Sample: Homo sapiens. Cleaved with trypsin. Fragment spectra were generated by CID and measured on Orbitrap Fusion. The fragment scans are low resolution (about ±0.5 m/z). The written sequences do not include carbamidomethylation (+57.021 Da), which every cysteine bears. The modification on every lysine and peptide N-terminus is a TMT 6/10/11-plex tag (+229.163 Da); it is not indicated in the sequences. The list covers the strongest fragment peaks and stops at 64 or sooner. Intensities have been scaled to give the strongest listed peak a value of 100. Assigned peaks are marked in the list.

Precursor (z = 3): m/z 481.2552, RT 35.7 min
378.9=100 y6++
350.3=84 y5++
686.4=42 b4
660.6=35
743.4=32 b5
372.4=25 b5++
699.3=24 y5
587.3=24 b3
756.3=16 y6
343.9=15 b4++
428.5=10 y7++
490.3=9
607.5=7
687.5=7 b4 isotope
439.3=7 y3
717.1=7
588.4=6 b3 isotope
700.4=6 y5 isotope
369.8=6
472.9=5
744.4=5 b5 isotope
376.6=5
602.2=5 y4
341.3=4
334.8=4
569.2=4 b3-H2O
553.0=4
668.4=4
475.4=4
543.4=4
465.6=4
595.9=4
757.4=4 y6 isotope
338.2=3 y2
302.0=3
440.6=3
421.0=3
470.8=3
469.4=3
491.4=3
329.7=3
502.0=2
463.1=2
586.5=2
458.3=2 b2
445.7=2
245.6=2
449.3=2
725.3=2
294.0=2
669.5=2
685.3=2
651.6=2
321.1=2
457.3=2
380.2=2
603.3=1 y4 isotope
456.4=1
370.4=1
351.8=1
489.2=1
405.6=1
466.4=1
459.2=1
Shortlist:
1) VEEVGPYTYR - 0.99
Modifications: only the fixed ones; Chemical formula: C63[13C]4H101N14[15N]O20; Explained intensity: 72%; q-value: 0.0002; From protein: Lysosome membrane protein 2 (SCARB2, Q14108); Protein positions: 83-92; Taxon: Homo sapiens